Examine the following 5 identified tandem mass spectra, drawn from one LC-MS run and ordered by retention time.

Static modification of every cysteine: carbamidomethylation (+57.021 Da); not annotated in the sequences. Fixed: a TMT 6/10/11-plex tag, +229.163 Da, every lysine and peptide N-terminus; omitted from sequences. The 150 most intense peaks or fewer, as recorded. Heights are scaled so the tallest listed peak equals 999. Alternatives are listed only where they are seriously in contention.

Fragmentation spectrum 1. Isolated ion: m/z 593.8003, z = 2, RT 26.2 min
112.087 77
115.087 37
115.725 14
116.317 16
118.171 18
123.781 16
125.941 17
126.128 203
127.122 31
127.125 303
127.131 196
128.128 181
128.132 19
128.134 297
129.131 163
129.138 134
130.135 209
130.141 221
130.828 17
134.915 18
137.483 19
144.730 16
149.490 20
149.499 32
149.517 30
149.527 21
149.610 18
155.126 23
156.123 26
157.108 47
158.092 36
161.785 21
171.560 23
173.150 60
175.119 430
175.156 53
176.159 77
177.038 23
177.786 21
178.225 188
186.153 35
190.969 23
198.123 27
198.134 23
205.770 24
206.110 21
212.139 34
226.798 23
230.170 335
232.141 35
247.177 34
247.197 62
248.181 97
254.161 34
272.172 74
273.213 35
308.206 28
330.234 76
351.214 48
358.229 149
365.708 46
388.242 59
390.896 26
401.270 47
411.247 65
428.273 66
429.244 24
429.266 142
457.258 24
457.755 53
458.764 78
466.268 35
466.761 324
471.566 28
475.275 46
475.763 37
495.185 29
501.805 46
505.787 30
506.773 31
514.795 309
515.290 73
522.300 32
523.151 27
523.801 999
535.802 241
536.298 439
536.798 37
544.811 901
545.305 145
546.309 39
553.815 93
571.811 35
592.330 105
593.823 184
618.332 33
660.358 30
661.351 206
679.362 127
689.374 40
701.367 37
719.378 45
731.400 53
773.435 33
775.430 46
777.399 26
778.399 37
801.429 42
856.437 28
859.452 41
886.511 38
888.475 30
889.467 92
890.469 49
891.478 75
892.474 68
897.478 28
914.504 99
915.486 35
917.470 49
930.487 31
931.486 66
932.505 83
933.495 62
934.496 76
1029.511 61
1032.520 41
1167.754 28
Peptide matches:
#1 QAYS(+79.97)PRR (prob. 85%)
#2 something else (prob. 15%)
Bond coverage: 4 of 6 | Protein match: Thyroid hormone receptor-associated protein 3 (Thrap3, Q569Z6) | Residues: 116-122 | Observed mass: 1185.586 Da
Marked peaks: 175.12 y1, 428.27 y3, 358.23 b1, 429.27 b2, 157.11 y1-H2O, 158.09 y1-NH3, 660.36 y5-H3PO4, 731.40 y6-H3PO4, 411.25 b2-H2O, 661.35 b4-H3PO4, 914.50 b6-H3PO4, 457.76 b6-H3PO4 2+, 330.23 a1, 401.27 a2, 544.81 precursor-H3PO4 2+, 112.09 immonium R-NH3, 230.17 intact tag, 126.13 tag reporter, 127.12 tag reporter, 127.13 tag reporter, 127.13 tag reporter, 128.13 tag reporter, 128.13 tag reporter, 128.13 tag reporter, 129.13 tag reporter, 129.14 tag reporter, 130.14 tag reporter, 130.14 tag reporter

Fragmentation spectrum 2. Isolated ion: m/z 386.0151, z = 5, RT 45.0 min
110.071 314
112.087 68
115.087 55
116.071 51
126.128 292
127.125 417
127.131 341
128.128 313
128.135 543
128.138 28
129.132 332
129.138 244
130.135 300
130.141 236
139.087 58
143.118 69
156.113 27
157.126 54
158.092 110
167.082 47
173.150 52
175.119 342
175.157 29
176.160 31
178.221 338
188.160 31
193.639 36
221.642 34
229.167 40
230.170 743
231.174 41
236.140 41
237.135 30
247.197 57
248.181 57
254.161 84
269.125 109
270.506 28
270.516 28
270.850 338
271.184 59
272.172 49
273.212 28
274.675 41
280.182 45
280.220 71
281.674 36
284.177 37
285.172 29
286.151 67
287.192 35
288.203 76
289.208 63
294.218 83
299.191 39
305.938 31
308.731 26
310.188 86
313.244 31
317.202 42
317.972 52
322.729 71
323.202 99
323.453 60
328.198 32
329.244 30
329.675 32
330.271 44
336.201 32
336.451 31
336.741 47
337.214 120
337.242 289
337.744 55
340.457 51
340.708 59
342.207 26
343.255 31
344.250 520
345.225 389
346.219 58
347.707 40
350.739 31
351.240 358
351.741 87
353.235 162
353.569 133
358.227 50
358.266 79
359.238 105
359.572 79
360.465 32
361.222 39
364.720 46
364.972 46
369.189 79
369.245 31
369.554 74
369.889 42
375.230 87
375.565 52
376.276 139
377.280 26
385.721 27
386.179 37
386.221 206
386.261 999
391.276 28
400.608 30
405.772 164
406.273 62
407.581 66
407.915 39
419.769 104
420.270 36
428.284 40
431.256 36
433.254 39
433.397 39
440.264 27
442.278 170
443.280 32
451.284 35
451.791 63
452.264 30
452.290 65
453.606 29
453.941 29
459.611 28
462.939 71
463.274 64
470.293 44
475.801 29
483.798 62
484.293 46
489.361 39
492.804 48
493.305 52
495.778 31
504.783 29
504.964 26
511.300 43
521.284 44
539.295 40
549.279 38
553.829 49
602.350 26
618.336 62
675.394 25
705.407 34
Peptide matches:
#1 KGGHERPPS(+79.97)PGLR (prob. 99%)
Bond coverage: 11 of 12 | Protein match: Pleckstrin homology-like domain family B member 1 (Phldb1, Q6PDH0) | Residues: 317-329 | Observed mass: 1925.039 Da
Marked peaks: 175.12 y1, 288.20 y2, 345.23 y3, 442.28 y4, 221.64 y4 2+, 294.22 b1 2+, 322.73 b2 2+, 351.24 b3 2+, 419.77 b4 2+, 280.18 b4 3+, 484.29 b5 2+, 375.23 b6 3+, 407.58 b7 3+, 158.09 y1-NH3, 328.20 y3-NH3, 511.30 y5-H3PO4, 705.41 y7-H3PO4, 431.26 y8-H3PO4 2+, 495.78 y9-H3PO4 2+, 553.83 b6-NH3 2+, 602.35 b7-NH3 2+, 110.07 immonium H, 112.09 immonium R-NH3, 230.17 intact tag, 126.13 tag reporter, 127.13 tag reporter, 127.13 tag reporter, 128.13 tag reporter, 128.14 tag reporter, 128.14 tag reporter, 129.13 tag reporter, 129.14 tag reporter, 130.14 tag reporter, 130.14 tag reporter, 231.17 intact tag isotope, 351.74 b3 2+ isotope, 375.57 b6 3+ isotope, 407.92 b7 3+ isotope, 420.27 b4 2+ isotope, 443.28 y4 isotope

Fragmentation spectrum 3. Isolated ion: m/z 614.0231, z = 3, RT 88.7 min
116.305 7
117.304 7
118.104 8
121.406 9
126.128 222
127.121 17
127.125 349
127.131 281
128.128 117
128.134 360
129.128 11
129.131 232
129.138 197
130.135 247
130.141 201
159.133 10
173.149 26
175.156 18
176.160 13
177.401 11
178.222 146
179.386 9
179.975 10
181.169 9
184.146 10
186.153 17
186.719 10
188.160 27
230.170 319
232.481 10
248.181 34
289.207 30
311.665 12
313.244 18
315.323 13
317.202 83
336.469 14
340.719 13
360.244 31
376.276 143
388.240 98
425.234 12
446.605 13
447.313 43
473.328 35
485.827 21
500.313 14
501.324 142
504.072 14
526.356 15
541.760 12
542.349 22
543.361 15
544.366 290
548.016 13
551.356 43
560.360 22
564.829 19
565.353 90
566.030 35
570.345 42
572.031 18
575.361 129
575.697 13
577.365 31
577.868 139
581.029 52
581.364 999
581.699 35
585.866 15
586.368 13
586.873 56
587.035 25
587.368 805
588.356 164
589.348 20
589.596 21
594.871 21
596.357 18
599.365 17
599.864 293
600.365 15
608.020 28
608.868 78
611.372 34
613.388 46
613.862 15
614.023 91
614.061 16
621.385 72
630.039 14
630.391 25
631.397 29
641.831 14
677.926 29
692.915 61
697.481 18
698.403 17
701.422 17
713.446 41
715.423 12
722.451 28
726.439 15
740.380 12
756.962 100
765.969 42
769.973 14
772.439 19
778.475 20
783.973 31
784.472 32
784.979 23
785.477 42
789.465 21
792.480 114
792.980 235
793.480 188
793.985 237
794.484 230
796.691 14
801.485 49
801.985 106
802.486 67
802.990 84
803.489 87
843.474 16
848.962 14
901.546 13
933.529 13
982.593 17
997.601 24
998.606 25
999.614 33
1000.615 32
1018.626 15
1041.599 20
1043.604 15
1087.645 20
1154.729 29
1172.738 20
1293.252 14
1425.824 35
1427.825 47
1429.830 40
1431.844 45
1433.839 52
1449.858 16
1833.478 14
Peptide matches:
#1 SALSPSKS(+79.97)PAK (prob. 99%)
Bond coverage: 9 of 10 | Protein match: E3 SUMO-protein ligase RanBP2 (Ranbp2, Q9ERU9) | Residues: 2110-2120 | Observed mass: 1839.047 Da
Marked peaks: 376.28 y1, 447.31 y2, 544.37 y3, 317.20 b1, 388.24 b2, 501.32 b3, 588.36 b4, 772.44 b6, 565.35 b7 2+, 526.36 y3-H2O, 485.83 y5-H3PO4 2+, 1154.73 y7-H3PO4, 577.87 y7-H3PO4 2+, 621.39 y8-H3PO4 2+, 677.93 y9-H3PO4 2+, 713.45 y10-H3PO4 2+, 570.35 b4-H2O, 599.86 b8-H3PO4 2+, 289.21 a1, 360.24 a2, 473.33 a3, 560.36 a4, 581.36 precursor-H3PO4 3+, 608.02 precursor-H2O 3+, 614.02 precursor 3+, 542.35 int PSK, 230.17 intact tag, 126.13 tag reporter, 127.12 tag reporter, 127.13 tag reporter, 127.13 tag reporter, 128.13 tag reporter, 128.13 tag reporter, 129.13 tag reporter, 129.13 tag reporter, 129.14 tag reporter, 130.14 tag reporter, 130.14 tag reporter, 581.70 precursor-H3PO4 3+ isotope, 600.37 b8-H3PO4 2+ isotope

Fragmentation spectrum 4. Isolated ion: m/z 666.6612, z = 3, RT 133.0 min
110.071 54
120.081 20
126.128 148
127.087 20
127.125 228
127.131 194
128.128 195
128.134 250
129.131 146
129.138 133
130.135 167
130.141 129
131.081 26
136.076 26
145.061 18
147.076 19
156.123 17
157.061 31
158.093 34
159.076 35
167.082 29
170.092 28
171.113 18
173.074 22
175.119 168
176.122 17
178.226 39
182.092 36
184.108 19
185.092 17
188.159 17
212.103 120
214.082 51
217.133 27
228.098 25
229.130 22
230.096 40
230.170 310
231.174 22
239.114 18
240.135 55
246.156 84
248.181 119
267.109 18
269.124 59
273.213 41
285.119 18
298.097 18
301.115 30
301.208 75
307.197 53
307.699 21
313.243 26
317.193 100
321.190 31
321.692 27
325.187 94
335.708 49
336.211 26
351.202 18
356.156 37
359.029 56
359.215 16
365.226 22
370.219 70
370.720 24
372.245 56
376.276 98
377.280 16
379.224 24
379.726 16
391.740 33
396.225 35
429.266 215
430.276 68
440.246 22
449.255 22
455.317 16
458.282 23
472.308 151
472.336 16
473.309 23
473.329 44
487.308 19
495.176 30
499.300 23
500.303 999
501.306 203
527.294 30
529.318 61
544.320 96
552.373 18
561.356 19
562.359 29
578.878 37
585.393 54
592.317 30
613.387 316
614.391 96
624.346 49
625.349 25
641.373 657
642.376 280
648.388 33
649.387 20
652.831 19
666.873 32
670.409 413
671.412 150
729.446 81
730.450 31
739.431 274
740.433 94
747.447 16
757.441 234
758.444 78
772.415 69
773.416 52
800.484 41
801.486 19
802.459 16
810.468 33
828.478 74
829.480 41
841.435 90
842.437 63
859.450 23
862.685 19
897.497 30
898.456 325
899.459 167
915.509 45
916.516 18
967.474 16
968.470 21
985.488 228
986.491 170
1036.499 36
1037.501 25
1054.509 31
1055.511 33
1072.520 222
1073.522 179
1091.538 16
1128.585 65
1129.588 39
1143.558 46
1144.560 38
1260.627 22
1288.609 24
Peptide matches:
#1 AAGALGSASSGS(+79.97)MPNLAAR (prob. 85%)
#2 AAGALGSASS(+79.97)GSMPNLAAR (prob. 10%)
Bond coverage: 16 of 18 | Protein match: FERM domain-containing protein 4A (Frmd4a, Q8BIE6) | Residues: 774-792 | Observed mass: 1996.962 Da
Marked peaks (best match): 175.12 y1, 246.16 y2, 317.19 y3, 430.28 y4, 544.32 y5, 641.37 y6, 321.19 y6 2+, 772.42 y7, 301.21 b1, 372.25 b2, 429.27 b3, 500.30 b4, 613.39 b5, 670.41 b6, 757.44 b7, 828.48 b8, 915.51 b9, 158.09 y1-NH3, 229.13 y2-NH3, 527.29 y5-NH3, 624.35 y6-NH3, 841.44 y8-H3PO4, 898.46 y9-H3PO4, 985.49 y10-H3PO4, 1072.52 y11-H3PO4, 1143.56 y12-H3PO4, 739.43 b7-H2O, 810.47 b8-H2O, 897.50 b9-H2O, 1128.59 b12-H3PO4, 273.21 a1, 472.31 a4, 585.39 a5, 729.45 a7, 800.48 a8, 131.08 int SA-CO, 145.06 int GS, 159.08 int SA, 171.11 int LG, 184.11 int PN-CO, 212.10 int PN, 325.19 int PNL, 396.23 int PNLA, 230.17 intact tag, 126.13 tag reporter, 127.13 tag reporter, 127.13 tag reporter, 128.13 tag reporter, 128.13 tag reporter, 129.13 tag reporter, 129.14 tag reporter, 130.14 tag reporter, 130.14 tag reporter, 176.12 y1 isotope, 231.17 intact tag isotope, 473.31 a4 isotope, 501.31 b4 isotope, 614.39 b5 isotope, 625.35 y6-NH3 isotope, 642.38 y6 isotope, 671.41 b6 isotope, 730.45 a7 isotope, 740.43 b7-H2O isotope, 758.44 b7 isotope, 773.42 y7 isotope, 801.49 a8 isotope, 829.48 b8 isotope, 842.44 y8-H3PO4 isotope, 899.46 y9-H3PO4 isotope, 916.52 b9 isotope, 986.49 y10-H3PO4 isotope, 1073.52 y11-H3PO4 isotope, 1129.59 b12-H3PO4 isotope, 1144.56 y12-H3PO4 isotope

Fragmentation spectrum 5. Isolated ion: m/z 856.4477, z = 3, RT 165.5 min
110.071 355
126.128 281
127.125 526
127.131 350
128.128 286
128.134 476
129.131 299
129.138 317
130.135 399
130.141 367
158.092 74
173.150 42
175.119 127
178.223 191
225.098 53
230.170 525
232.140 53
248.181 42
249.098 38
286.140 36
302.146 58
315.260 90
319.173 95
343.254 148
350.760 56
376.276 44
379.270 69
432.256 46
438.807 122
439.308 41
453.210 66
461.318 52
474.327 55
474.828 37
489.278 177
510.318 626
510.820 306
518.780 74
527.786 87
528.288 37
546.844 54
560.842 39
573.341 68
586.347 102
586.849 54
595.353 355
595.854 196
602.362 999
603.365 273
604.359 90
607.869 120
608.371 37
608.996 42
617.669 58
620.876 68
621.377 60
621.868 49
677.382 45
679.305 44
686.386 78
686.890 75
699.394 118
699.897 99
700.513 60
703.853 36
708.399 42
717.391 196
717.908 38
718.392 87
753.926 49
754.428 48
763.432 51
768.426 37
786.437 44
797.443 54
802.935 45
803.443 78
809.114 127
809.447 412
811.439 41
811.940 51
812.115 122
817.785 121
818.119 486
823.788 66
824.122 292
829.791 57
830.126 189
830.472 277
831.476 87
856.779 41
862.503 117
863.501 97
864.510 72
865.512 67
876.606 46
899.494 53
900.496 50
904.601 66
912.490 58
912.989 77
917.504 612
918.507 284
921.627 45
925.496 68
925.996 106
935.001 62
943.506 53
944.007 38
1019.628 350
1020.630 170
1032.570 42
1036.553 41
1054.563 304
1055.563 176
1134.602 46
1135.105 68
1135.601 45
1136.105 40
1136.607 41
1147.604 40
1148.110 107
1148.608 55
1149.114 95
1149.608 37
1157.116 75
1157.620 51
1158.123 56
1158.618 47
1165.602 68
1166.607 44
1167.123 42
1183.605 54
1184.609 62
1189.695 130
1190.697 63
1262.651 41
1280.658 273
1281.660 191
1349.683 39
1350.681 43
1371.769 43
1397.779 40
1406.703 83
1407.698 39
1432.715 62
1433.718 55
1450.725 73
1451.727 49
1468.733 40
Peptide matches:
#1 LKGFDTS(+79.97)PEHSLDLGISGR (prob. 99%)
Bond coverage: 18 of 18 | Protein match: E1A-binding protein p400 (Ep400, Q8CHI8) | Residues: 917-935 | Observed mass: 2566.321 Da
Marked peaks: 175.12 y1, 232.14 y2, 319.17 y3, 432.26 y4, 489.28 y5, 602.36 y6, 717.39 y7, 830.47 y8, 917.50 y9, 1054.56 y10, 527.79 y10 2+, 1183.61 y11, 1280.66 y12, 343.25 b1, 700.51 b2, 350.76 b2 2+, 379.27 b3 2+, 904.60 b4, 1019.63 b5, 510.32 b5 2+, 560.84 b6 2+, 158.09 y1-NH3, 302.15 y3-NH3, 899.49 y9-H2O, 1036.55 y10-H2O, 518.78 y10-H2O 2+, 1165.60 y11-H2O, 1262.65 y12-H2O, 1349.68 y13-H3PO4, 1450.73 y14-H3PO4, 1189.70 b7-H3PO4, 595.35 b7-H3PO4 2+, 708.40 b9-H3PO4 2+, 315.26 a1, 876.61 a4, 823.79 precursor-H3PO4 3+, 225.10 int HS, 286.14 int DLG, 453.21 int HSLD, 677.38 int KGFD, 679.31 int PEHSLD, 110.07 immonium H, 230.17 intact tag, 126.13 tag reporter, 127.13 tag reporter, 127.13 tag reporter, 128.13 tag reporter, 128.13 tag reporter, 129.13 tag reporter, 129.14 tag reporter, 130.14 tag reporter, 130.14 tag reporter, 510.82 b5 2+ isotope, 528.29 y10 2+ isotope, 595.85 b7-H3PO4 2+ isotope, 603.37 y6 isotope, 718.39 y7 isotope, 831.48 y8 isotope, 900.50 y9-H2O isotope, 918.51 y9 isotope, 1020.63 b5 isotope, 1055.56 y10 isotope, 1166.61 y11-H2O isotope, 1184.61 y11 isotope, 1190.70 b7-H3PO4 isotope, 1281.66 y12 isotope, 1350.68 y13-H3PO4 isotope, 1451.73 y14-H3PO4 isotope

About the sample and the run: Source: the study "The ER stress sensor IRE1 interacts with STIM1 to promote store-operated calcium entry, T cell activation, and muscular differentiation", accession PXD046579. The specimen is from Mus musculus. Phosphoproteomic comparison of IRE1 knockout mouse embryonic fibroblasts with knockout cells re-expressing HA-tagged IRE1, grown in 25 mM glucose medium. Biological replicates of both genotypes were TMT-labelled, pooled and analysed in a single multiplexed run after phosphopeptide enrichment. Recorded for this sample: strain: mouse embryonic fibroblasts; material: cells; medium: 25 mM glucose medium; extract: Fe-NTA phosphopeptide enrichment; mixed genotypes: IRE1 knockout and IRE1 knockout with IRE1-HA re-expression. Digestion of the proteins employed trypsin. Setup: Orbitrap Fusion Lumos, HCD.